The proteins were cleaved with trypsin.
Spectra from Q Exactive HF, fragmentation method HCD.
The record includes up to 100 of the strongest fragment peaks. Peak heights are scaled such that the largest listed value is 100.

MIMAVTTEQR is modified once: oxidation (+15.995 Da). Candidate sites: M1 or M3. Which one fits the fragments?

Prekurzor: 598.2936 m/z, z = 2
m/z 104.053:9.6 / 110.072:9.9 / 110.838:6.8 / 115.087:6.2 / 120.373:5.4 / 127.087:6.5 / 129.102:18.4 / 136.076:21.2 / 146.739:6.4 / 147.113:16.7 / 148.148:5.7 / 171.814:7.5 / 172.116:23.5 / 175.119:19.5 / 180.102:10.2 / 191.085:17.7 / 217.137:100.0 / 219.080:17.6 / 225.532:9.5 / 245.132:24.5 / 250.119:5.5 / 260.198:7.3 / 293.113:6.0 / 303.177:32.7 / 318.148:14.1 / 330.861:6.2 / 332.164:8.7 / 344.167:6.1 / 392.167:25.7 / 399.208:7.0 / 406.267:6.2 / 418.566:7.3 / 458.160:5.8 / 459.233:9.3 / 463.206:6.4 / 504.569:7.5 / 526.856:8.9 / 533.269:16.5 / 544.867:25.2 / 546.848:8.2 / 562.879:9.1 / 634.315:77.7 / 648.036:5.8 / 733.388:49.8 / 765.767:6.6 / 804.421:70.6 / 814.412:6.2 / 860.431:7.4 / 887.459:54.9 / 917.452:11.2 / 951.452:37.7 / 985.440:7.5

The site of modification is M3; the peptide is MIM[+15.9949]AVTTEQR. Take b2 at 245.132 and y8 at 951.452: this evidence fits M3 and not M1.

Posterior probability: 99%
Annotation:
104.053: imm(M)
175.119: y1
191.085: internal M[+15.9949]A-CO
217.137: a2
219.080: internal M[+15.9949]A
245.132: b2
303.177: y2
318.148: internal M[+15.9949]AV
332.164: internal IM[+15.9949]A
392.167: b3
399.208: b4-CH4SO
463.206: b4
533.269: y4
634.315: y5
733.388: y6
804.421: y7
887.459: y8-CH4SO
951.452: y8